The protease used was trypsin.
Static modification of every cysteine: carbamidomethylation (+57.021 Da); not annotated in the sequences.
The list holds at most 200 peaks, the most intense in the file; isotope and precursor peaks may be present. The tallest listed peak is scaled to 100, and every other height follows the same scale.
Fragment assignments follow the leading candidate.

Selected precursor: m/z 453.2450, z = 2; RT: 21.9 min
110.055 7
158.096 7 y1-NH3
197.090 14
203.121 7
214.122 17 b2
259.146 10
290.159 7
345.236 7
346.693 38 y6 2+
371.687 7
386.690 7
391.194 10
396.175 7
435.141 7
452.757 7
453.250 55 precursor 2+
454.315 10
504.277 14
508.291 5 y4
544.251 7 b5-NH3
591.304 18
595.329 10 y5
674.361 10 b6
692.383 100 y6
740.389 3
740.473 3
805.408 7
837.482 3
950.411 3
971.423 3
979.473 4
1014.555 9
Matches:
* VNPSYIGR (0.99)
PTMs: none; Elemental formula: C40H64N12O12; Calculated monoisotopic mass: 904.4767 Da; Precursor error: -1.3 ppm; Matched intensity: 59%; Bond coverage: 4 of 7; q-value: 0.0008